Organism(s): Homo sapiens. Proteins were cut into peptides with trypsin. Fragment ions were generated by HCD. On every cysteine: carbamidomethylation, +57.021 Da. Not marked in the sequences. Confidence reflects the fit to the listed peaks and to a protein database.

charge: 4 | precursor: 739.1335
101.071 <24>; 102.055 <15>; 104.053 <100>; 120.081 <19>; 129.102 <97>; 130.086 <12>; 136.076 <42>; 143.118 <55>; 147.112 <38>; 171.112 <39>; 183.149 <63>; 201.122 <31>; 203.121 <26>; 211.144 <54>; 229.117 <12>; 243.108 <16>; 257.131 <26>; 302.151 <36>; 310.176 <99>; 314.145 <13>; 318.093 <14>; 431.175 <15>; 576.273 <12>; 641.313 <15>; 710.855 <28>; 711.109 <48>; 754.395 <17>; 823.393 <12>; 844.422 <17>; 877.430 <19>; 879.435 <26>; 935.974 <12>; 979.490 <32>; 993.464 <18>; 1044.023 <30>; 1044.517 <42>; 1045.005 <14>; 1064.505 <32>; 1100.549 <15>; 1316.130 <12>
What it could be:
- LPLSDDLLESLLSRFEDSEKQIDYK (0.90)
Elemental formula: C131H209N31O46; Theoretical neutral mass: 2952.4968 Da; Intensity explained: 62%; Bond coverage: 11 of 24; From protein: EF-hand domain-containing family member C2 (EFHC2, Q5JST6); Position in protein: 668-692; Taxon: Homo sapiens; Observed mass: 2952.505 Da; Residues the ladder does not order: S4-D6, L12-D23
Assignments:
147.112 y1
310.176 y2
879.435 y14++
935.974 y15++
979.490 y16++
1044.023 y17++
1100.549 y18++
877.430 y22+++
710.855 y24++++
211.144 b2
641.313 b6
754.395 b7
129.102 y1-H2O
130.086 y1-NH3
183.149 a2
318.093 int SDD
431.175 int LSDD
101.071 immonium Q
102.055 immonium E
120.081 immonium F
136.076 immonium Y
711.109 y24++++ 13C
1044.517 y17++ 13C